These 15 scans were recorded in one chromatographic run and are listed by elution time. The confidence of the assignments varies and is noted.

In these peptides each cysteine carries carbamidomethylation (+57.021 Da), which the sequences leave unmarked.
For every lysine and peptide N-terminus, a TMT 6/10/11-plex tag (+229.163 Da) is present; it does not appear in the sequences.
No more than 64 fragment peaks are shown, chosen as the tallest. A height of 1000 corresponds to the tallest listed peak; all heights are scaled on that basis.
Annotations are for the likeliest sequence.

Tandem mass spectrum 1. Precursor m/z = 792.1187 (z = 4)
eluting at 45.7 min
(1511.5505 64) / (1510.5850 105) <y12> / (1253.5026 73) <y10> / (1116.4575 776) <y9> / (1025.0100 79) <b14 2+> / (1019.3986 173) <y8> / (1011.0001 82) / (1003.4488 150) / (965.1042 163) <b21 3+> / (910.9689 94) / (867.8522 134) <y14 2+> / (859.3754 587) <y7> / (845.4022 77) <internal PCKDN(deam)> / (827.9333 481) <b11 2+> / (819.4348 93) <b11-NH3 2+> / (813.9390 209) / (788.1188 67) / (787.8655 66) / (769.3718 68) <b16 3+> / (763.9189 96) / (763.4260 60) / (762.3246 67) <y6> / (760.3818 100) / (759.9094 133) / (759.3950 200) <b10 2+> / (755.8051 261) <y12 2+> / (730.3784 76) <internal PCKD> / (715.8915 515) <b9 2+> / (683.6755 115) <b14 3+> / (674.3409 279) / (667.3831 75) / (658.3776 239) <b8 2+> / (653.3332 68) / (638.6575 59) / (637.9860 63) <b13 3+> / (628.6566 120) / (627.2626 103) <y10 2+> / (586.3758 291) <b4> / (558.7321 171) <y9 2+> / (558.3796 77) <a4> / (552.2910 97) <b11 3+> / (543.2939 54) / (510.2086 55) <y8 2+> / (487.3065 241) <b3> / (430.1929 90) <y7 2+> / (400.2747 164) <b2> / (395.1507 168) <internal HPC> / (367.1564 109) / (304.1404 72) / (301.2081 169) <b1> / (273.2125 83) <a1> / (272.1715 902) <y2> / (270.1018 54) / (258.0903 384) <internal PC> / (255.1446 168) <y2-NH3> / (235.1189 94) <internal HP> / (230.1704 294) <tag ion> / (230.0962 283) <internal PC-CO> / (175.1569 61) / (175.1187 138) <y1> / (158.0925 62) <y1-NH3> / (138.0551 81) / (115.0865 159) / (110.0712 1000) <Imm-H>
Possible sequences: {"AVSVPCKDN(deam)SHPCHPCPSCNEPR picked at isotope +1": "probable, 90%"}

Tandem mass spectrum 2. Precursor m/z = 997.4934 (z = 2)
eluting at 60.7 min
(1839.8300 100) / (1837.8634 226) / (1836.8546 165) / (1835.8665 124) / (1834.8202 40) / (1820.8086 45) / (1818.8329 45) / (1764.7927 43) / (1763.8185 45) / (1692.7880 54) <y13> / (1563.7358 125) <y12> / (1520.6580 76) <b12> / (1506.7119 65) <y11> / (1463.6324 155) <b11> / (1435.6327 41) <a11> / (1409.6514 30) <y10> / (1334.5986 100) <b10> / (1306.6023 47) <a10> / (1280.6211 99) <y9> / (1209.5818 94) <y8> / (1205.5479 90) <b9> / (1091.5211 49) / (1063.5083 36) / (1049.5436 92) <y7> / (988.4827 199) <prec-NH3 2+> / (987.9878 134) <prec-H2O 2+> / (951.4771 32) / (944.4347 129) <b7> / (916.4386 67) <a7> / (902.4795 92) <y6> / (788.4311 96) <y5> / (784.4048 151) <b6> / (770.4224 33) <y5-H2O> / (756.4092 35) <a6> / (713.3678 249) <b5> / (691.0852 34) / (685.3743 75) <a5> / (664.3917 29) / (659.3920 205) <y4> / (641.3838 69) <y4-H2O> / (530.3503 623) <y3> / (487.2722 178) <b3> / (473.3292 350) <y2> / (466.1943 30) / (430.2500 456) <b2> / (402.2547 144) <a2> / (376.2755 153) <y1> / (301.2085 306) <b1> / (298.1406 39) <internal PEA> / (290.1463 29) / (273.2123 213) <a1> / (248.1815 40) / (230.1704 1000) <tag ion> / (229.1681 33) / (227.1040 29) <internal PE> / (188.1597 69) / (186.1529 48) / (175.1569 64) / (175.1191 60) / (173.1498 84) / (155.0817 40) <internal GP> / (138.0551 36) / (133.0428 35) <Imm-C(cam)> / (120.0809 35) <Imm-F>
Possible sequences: {"AEGPEACFNEEGPK picked at isotope +1": "secure, 99%"}
Protein match: Afamin (AFM, A0A8I3NCZ8)
Position in protein: 583-596
Organism: Canis lupus

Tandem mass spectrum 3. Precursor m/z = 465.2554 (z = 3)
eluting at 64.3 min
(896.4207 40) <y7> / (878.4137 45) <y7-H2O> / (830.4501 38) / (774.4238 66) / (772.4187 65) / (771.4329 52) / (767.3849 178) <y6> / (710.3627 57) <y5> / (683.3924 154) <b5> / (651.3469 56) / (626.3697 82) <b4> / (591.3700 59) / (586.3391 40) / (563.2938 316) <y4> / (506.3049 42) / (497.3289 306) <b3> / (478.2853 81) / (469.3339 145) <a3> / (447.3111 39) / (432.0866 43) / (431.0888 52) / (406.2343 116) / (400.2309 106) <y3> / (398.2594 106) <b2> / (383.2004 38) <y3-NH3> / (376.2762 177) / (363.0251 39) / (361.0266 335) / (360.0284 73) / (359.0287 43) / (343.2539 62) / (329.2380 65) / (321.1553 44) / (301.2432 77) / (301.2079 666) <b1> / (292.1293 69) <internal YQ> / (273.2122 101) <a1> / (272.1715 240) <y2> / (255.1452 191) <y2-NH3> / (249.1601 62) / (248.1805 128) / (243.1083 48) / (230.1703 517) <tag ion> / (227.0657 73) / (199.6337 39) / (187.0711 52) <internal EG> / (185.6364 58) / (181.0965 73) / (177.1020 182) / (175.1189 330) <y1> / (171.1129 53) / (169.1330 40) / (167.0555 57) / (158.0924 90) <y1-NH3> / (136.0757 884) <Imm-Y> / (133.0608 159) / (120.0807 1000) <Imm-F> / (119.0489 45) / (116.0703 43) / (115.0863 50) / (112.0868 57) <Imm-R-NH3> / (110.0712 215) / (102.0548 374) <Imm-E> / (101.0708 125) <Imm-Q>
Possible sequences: {"APVEGFYQPR picked at isotope +1": "secure, 99%"}
Protein match: Alpha-2-macroglobulin (A2M, A0A8I3Q5H9)
Position in protein: 1192-1201
Organism: Canis lupus

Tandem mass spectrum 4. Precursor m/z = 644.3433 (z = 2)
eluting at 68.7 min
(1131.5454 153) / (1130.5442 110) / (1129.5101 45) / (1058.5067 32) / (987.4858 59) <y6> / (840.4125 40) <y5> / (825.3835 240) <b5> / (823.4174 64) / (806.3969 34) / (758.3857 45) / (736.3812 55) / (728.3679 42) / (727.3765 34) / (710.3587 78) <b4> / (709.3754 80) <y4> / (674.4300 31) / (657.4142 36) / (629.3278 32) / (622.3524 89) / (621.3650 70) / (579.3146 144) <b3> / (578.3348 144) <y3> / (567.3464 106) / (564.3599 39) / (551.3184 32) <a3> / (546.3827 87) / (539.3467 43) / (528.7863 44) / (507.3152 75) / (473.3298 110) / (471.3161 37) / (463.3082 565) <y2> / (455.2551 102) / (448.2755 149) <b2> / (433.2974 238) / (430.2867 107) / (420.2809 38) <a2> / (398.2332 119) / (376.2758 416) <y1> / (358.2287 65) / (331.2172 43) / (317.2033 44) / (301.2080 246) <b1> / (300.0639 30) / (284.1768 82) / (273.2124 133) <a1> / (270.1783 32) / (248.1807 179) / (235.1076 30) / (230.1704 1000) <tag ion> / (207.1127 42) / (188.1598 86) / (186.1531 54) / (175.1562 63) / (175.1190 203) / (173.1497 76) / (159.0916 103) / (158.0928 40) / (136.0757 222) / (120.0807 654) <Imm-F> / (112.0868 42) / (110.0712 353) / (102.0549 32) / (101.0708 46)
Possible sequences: {"AFMMN(deam)SK": "secure, 99%"}
Protein match: Serpin family G member 1 (SERPING1, A0A8P0NZC4)
Position in protein: 450-456
Organism: Canis lupus

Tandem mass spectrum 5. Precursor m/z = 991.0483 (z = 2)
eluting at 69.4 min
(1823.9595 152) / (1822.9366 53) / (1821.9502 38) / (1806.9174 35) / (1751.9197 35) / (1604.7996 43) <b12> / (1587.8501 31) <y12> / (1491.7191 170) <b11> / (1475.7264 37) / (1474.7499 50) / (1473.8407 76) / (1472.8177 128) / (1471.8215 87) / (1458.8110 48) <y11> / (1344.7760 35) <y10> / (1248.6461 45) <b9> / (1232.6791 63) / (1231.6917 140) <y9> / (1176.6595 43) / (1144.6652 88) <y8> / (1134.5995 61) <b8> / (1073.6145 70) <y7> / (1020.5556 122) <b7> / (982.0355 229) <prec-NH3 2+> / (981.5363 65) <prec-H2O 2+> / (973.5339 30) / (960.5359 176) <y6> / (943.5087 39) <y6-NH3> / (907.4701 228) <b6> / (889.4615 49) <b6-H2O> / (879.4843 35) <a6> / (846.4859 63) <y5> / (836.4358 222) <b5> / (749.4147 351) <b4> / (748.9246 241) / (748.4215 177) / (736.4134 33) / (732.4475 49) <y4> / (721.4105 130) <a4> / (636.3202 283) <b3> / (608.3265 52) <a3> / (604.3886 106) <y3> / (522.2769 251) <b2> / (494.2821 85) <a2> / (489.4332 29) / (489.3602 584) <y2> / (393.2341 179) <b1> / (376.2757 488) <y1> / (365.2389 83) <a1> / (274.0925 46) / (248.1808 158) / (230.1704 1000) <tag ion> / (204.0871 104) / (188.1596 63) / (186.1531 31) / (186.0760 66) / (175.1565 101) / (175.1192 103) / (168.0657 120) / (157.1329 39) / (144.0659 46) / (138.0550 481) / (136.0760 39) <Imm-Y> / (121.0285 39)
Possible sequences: {"YENLSAINNQDIK picked at isotope +1": "secure, 99%"}

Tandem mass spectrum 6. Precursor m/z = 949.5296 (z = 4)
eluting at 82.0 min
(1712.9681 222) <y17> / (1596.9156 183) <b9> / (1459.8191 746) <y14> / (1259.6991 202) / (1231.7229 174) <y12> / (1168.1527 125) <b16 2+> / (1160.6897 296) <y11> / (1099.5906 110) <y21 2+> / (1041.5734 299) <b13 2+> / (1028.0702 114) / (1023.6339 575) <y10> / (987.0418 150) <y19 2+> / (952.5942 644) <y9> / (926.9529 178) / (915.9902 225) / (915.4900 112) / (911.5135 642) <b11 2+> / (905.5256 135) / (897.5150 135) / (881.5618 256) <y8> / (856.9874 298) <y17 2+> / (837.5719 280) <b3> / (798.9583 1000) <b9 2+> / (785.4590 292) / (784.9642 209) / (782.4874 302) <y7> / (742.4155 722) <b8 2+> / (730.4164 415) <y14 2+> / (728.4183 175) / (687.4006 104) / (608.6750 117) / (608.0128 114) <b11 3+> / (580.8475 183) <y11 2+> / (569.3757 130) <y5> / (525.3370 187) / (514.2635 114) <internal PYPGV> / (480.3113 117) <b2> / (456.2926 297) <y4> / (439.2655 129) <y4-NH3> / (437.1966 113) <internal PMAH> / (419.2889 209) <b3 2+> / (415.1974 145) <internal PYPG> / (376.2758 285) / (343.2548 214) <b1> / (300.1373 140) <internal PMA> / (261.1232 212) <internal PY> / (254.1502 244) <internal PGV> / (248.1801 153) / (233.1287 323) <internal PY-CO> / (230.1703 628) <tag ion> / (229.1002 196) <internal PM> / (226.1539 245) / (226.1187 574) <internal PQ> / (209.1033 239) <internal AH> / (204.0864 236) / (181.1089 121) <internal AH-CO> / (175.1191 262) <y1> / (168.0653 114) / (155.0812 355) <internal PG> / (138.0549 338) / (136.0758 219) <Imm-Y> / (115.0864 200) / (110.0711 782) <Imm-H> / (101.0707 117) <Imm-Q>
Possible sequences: {"IHKPNFCQLPQPYPGVPMAHAAVNVLPLAR picked at isotope +1": "secure, 99%"}
Protein match: Pregnancy zone protein-like (LOC611458, A0A8P0NTM6)
Position in protein: 681-710
Organism: Canis lupus

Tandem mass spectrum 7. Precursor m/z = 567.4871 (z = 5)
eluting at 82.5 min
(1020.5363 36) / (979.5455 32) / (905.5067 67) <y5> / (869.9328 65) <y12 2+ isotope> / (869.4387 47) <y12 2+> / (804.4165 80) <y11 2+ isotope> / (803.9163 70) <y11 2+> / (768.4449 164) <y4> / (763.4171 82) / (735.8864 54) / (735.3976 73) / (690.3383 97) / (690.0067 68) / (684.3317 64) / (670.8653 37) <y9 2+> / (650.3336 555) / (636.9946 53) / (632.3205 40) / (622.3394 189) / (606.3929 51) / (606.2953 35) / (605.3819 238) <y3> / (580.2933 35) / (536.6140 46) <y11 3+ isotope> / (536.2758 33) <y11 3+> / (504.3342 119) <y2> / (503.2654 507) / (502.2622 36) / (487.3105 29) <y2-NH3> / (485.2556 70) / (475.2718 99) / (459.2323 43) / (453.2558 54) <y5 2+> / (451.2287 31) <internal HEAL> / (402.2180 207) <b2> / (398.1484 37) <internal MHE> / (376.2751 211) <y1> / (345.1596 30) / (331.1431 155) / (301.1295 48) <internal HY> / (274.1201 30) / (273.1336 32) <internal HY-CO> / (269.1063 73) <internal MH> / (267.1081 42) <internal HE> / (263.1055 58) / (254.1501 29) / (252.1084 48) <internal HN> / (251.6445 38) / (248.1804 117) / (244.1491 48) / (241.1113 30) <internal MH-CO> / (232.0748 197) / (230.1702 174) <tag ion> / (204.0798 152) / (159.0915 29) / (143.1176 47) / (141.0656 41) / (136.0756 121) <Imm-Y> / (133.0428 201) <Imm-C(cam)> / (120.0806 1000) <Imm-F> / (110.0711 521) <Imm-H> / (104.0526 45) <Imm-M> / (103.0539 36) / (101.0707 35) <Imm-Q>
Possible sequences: {"GDVFTCSVMHEALHNHYTQK picked at isotope +1": "secure, 98%"}

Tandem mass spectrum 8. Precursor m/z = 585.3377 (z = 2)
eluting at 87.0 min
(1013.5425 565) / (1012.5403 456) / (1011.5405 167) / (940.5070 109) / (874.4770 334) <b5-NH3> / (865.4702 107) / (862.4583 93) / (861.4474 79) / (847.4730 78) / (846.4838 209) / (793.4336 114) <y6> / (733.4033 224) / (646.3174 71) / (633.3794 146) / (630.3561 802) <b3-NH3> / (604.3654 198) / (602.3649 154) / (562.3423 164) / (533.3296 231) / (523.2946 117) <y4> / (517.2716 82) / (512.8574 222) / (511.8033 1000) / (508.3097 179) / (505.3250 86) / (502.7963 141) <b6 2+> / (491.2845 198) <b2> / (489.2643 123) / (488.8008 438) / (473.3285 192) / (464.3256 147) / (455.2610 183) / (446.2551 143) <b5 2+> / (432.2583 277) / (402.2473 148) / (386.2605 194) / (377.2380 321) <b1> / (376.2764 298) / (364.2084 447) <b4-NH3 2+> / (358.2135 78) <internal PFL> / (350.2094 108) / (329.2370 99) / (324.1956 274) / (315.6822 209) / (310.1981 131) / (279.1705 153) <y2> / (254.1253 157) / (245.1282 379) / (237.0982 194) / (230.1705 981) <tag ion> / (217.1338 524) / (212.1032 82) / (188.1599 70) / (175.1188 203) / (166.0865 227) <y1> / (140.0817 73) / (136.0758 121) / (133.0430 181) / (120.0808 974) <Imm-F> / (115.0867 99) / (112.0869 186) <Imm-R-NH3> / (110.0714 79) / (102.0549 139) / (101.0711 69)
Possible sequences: {"FNRPFLF": "probable, 95%"}
Protein match: Serpin family A member 3 (SERPINA3, A0A8P0NIS8)
Position in protein: 396-402
Organism: Canis lupus

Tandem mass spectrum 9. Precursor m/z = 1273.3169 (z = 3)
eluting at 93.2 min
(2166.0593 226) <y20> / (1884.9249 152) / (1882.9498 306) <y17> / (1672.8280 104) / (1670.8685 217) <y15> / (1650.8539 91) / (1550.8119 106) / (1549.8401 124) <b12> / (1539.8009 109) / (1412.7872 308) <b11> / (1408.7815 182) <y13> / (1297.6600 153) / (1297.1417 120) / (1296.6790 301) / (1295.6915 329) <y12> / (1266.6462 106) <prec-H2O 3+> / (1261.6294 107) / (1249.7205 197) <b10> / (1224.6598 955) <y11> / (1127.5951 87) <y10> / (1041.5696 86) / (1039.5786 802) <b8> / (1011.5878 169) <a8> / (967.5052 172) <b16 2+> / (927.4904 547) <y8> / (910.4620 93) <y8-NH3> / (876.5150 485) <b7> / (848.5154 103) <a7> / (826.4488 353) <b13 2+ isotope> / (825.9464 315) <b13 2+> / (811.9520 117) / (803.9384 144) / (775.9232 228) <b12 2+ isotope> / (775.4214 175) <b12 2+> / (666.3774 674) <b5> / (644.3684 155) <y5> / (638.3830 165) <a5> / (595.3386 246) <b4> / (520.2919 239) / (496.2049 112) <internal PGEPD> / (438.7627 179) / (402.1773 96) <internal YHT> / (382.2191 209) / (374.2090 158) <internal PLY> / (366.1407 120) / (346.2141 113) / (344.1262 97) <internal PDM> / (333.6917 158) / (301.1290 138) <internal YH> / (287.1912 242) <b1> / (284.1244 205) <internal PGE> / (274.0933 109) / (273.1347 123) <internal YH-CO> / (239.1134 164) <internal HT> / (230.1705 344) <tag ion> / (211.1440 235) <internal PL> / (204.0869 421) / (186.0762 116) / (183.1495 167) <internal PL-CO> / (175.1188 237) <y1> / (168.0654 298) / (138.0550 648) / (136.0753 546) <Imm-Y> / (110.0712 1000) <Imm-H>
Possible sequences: {"GPPNAPLYPLYHTPGEPDMMLAPSIPGEVLQER picked at isotope +2": "secure, 99%"}
Protein match: Inter-alpha-trypsin inhibitor heavy chain 4 (ITIH4, A0A8C0M760)
Position in protein: 743-775
Organism: Canis lupus

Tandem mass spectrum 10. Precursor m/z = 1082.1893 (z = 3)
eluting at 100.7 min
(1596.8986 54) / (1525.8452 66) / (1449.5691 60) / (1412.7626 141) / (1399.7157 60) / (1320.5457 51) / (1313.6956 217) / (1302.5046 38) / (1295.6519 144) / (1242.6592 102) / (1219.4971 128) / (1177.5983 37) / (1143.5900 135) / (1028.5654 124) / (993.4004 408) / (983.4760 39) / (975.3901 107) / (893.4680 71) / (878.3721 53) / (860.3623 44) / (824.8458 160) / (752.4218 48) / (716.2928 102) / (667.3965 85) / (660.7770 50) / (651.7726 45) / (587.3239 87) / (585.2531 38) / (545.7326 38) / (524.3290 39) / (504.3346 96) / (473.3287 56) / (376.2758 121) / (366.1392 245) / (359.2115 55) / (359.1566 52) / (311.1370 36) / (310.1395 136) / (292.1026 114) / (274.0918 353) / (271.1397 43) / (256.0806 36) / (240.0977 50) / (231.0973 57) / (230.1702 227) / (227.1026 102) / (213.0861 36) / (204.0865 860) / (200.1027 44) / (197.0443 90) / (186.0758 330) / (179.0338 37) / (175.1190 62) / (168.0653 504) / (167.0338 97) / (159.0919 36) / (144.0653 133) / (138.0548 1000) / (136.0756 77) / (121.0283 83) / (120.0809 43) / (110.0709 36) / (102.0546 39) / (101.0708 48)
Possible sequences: not identified

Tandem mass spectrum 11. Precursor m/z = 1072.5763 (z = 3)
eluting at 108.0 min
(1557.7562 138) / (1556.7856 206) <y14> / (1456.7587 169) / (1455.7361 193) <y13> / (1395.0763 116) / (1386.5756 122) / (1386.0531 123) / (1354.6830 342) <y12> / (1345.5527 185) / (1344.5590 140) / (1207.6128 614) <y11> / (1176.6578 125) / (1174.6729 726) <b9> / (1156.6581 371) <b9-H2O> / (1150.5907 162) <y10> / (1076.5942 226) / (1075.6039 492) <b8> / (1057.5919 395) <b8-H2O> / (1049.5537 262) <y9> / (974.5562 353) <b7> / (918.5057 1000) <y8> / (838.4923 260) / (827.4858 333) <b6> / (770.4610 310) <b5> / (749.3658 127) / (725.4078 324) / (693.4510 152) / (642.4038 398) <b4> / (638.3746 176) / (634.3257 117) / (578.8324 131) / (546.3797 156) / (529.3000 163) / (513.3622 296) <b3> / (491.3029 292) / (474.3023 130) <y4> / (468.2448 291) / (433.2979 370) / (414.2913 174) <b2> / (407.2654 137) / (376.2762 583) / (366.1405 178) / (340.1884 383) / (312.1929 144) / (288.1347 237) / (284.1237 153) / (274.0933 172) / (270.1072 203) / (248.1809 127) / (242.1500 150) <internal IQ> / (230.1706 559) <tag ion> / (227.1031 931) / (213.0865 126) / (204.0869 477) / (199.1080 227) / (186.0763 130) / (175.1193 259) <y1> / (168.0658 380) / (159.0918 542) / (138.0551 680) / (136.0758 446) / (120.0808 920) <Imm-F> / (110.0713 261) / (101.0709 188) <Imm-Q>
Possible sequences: {"ALVEQGFTVP(ox)EIQTTFGTMPAFEVSLR picked at isotope +2": "probable, 90%"}
Protein match: Apolipoprotein B (APOB, A0A8I3S4D1)
Position in protein: 2574-2600
Organism: Canis lupus

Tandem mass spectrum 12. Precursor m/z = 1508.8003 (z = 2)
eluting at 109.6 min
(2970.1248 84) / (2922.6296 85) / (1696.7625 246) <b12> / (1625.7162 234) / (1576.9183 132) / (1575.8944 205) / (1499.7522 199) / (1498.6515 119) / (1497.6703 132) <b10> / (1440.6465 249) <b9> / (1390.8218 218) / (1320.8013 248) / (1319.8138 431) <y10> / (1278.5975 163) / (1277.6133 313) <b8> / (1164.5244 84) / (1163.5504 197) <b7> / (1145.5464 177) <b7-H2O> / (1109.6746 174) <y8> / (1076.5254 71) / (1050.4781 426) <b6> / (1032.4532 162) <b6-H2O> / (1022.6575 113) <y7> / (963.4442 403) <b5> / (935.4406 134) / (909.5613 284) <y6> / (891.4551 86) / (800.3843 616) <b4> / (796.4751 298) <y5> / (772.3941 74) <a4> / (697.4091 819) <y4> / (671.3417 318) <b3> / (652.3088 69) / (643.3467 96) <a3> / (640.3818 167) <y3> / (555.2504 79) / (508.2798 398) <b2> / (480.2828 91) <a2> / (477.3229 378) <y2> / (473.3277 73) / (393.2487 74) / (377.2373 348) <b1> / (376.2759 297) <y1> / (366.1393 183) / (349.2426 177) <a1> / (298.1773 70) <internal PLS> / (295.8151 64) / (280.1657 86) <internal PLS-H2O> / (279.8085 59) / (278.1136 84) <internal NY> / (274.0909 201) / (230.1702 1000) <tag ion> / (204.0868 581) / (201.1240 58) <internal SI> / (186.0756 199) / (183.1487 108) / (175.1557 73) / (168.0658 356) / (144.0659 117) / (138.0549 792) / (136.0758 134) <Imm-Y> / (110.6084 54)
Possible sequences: {"FMYEYSINYGQAPLSLLVGYTK picked at isotope +1": "probable, 95%"}
Protein match: Vitamin D-binding protein (GC, A0A8P0TJY2)
Position in protein: 176-197
Organism: Canis lupus

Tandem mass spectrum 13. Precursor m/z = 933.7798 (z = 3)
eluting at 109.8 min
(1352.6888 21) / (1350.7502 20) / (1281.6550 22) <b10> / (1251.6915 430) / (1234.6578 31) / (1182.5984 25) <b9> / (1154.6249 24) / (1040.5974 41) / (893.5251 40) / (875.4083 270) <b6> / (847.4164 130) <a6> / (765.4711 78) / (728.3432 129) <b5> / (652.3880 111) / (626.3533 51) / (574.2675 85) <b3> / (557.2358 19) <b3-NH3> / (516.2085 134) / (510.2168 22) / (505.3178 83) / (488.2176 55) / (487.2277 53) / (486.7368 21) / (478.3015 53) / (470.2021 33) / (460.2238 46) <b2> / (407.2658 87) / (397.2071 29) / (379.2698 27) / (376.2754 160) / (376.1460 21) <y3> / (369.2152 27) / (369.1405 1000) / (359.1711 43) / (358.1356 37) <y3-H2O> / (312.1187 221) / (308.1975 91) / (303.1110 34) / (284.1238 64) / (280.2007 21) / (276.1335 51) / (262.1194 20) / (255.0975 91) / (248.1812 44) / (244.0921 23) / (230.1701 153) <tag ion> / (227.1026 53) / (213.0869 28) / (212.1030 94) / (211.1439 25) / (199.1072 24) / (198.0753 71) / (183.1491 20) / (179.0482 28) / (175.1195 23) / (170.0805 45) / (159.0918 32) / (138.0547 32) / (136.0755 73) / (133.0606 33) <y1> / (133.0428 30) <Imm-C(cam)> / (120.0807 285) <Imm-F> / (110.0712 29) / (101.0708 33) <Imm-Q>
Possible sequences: {"DDNPGFPPLVAPEPDALCAAFQDN": "probable, 90%"}
Protein match: Albumin (ALB, P49822)
Position in protein: 131-154
Organism: Canis lupus

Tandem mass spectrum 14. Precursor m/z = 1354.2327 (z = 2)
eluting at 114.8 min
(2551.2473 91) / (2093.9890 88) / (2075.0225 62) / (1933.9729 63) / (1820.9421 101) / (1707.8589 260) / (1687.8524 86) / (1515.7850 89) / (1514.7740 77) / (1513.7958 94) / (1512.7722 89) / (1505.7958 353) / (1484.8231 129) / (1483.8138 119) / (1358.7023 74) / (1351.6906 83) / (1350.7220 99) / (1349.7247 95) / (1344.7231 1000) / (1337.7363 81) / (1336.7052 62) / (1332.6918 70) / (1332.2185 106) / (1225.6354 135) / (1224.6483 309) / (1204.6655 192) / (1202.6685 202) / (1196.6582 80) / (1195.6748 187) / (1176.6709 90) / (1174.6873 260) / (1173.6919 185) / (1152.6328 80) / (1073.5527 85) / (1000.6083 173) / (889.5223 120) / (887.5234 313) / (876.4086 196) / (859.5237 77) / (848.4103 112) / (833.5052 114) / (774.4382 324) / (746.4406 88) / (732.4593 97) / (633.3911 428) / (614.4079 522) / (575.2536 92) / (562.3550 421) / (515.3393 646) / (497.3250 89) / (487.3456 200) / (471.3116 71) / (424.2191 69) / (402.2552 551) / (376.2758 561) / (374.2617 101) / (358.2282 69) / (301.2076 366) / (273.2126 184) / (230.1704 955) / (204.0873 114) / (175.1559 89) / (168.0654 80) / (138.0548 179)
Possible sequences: no reliable match

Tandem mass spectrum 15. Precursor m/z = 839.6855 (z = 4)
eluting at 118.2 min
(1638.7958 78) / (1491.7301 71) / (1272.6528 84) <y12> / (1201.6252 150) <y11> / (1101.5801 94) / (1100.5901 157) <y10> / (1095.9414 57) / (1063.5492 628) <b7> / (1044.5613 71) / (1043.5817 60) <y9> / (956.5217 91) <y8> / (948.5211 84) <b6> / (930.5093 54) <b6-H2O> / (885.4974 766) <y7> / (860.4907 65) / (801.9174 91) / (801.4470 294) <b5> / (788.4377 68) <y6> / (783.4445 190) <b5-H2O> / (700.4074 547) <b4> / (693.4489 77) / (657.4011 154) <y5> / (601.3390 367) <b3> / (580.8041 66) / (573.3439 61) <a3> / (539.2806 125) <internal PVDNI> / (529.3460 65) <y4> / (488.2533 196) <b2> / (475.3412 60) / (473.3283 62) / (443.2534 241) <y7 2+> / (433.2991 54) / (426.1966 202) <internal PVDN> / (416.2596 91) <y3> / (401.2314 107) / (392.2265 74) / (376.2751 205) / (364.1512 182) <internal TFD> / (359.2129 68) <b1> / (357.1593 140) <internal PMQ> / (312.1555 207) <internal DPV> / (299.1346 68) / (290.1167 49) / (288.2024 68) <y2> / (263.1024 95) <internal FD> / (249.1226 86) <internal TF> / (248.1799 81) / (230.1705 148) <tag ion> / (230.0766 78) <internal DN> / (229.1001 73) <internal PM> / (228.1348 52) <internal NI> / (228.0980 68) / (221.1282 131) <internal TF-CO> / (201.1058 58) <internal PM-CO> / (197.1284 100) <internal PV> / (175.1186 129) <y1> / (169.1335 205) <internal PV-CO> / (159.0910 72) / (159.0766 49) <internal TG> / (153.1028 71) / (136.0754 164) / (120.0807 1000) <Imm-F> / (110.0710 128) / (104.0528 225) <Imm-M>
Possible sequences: {"EELVTFDPVDNIVFSM(ox)ATGSAPMQLQLR picked at isotope +2": "probable, 90%", "EELVTFDPVDN(deam)IVFSM(ox)ATGSAPMQLQLR picked at isotope +1": "outside chance, 5%"}

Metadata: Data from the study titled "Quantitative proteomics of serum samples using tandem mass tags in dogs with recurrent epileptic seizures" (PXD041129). Biological source: Canis lupus. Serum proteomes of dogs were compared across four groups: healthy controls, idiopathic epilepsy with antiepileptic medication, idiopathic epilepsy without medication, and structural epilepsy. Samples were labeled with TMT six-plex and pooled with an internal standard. Sample details: material: serum. enzyme=trypsin. Run on Q Exactive.